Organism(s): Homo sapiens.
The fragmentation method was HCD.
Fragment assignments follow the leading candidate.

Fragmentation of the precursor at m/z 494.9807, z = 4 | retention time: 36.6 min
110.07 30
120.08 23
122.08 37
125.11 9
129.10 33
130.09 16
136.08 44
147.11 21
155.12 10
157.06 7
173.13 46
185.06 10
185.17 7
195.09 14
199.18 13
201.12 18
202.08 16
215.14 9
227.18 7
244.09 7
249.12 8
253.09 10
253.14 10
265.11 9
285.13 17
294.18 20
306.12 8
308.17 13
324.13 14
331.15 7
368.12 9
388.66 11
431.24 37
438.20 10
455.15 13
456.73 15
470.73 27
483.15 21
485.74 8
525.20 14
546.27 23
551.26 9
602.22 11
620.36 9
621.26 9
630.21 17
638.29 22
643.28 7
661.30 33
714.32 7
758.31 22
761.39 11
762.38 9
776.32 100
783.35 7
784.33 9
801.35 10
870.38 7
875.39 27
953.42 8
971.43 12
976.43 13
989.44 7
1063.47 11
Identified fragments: 147.11 = y1 +K; 294.18 = y2 +F; 431.24 = y3 +H; 546.27 = y4 +D; 661.30 = y5 +D; 331.15 = y5(2+); 776.32 = y6 +D; 388.66 = y6(2+); 875.39 = y7 +V; 438.20 = y7(2+); 976.43 = y8 +T; 1063.47 = y9 +S; 201.12 = b2 +LS; 638.29 = b6; 129.10 = y1-18; 130.09 = y1-17; 643.28 = y5-18; 758.31 = y6-18; 621.26 = b6-17; 173.13 = a2; 195.09 = int(GH); 202.08 = int(SN); 244.09 = int(NE); 253.09 = int(DH); 285.13 = int(HF); 306.12 = int(EGH-18); 308.17 = int(GHI); 324.13 = int(EGH); 368.12 = int(DDH); 483.15 = int(DDDH); 110.07 = imm(H); 120.08 = imm(F); 136.08 = imm(Y)
Shortlist:
1. LSNEGHIYSTVDDDHFK | 99%
Error: +1.3 ppm | Share of listed intensity explained: 67% | Cleavages seen: 11 of 16 | From protein: Replication protein A 32 kDa subunit (RPA2, P15927) | Position in protein: 249-265 | Organism: Homo sapiens | Precursor neutral mass: 1975.894 Da | Order not shown by the fragments: L1-S2, N3-H6, I7-Y8